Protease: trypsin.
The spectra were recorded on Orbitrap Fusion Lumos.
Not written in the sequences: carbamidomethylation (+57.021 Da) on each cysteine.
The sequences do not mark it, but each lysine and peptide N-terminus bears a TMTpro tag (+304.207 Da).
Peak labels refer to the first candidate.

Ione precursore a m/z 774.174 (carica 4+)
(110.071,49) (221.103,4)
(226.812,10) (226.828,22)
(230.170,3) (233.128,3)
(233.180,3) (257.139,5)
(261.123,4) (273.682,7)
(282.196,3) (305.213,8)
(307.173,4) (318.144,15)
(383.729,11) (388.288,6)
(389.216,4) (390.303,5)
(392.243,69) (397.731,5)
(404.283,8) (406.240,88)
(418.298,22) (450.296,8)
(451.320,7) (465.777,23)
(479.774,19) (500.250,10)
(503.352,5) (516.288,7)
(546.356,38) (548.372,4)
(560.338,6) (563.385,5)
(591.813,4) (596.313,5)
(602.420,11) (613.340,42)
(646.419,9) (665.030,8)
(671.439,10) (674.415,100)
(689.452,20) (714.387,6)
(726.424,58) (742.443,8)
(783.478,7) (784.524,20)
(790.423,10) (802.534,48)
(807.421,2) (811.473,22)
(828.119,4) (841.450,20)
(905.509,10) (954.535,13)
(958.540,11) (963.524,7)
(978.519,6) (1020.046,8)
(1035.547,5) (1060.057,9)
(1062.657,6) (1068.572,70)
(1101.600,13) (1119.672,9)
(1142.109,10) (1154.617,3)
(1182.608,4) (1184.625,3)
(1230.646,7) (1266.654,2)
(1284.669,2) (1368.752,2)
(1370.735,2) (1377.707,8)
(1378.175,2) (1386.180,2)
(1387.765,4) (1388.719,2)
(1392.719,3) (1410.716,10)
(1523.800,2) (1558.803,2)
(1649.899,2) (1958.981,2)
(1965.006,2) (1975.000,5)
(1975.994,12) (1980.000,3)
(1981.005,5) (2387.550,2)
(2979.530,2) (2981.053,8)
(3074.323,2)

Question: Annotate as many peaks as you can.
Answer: y5 (516.288), y6 +P (613.340), y6²⁺ (307.173), y7 +L (726.424), y8 +D (841.450), y9 +L (954.535), y10 +F (1101.600), y11 +E (1230.646), y12 +F (1377.707), y13²⁺ +K (905.509), y15²⁺ +ND (1020.046), y16²⁺ +P (1068.572), y17²⁺ +F (1142.109), y18³⁺ +H (807.421), b1 +I (418.298), b2 +Q (546.356), b3 +Q (674.415), b4 +H (811.473), b4²⁺ (406.240), b5 +F (958.540), b5²⁺ (479.774), b8 +PND (1284.669), b11³⁺ +KFE (665.030), b14²⁺ +FLD (1184.625), y6-NH3 (596.313), y16-NH3²⁺ (1060.057), b4-NH3²⁺ (397.731), b8-H2O (1266.654), a1 (390.303), a3 (646.419), a4 (783.478), int. PNDKFE (1035.547), imm. H (110.071), whole tag (305.213)

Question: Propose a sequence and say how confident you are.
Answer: IQQHFPNDKFEFLDLPGNGIR
Confidence in the match: almost certain, 99%